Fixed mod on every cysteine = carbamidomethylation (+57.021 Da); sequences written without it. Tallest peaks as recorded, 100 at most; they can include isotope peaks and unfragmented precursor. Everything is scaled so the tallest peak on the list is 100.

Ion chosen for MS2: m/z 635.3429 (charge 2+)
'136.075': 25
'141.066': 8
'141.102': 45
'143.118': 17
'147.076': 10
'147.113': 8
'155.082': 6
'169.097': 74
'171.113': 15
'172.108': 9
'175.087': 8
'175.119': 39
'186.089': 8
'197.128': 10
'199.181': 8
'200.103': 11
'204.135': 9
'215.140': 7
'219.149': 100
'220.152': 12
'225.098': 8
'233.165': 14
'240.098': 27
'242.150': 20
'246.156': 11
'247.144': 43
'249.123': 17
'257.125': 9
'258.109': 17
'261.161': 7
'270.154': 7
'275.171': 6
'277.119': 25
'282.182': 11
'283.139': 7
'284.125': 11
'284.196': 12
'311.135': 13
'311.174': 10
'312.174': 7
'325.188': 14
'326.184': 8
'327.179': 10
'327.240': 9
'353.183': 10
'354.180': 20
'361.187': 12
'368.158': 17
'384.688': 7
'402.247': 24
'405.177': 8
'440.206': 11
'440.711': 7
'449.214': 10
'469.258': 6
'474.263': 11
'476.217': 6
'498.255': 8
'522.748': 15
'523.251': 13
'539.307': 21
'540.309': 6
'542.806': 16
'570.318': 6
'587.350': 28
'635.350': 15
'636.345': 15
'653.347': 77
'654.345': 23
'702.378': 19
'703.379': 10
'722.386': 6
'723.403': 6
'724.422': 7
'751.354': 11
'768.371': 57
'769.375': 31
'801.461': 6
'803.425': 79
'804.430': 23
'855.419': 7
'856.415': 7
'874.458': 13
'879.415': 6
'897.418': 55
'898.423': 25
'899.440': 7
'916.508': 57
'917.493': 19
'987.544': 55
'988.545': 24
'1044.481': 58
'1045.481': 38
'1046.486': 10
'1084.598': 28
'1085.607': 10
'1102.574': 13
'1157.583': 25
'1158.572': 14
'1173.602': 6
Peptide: GGAPAITDLIGER
ID confidence: almost certain
PTMs: none
Mass error: -1.0 ppm
Bonds covered: 9 of 12
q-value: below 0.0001
Source protein: Extra-cytoplasmic solute receptor protein (bug, Q1LFK6)
Location: 198-210
Precursor neutral mass: 1268.671 Da
Order not shown by the fragments: G1-A3, G11-E12
Annotation: y1 (175.119), b3 (186.089), int PAI (282.182), b4 (283.139), int LIG (284.196), a5 (326.184), b5 (354.180), y3 (361.187), y4 (474.263), int PAITD (498.255), y10(2+) (542.806), y5-NH3 (570.318), y5 (587.350), y6 (702.378), y6 iso1 (703.379), y7 (803.425), y7 iso1 (804.430), y8 (916.508), y9 (987.544), y9 iso1 (988.545), y10 (1084.598), y10 iso1 (1085.607)

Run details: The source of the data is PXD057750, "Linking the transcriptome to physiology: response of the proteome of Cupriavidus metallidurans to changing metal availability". Source organism: Cupriavidus metallidurans CH34. Recorded for this sample: medium: Tris-buffered mineral salt medium with sodium gluconate. Digest: trypsin. Mass spectrometer Orbitrap Exploris 480, fragmentation HCD.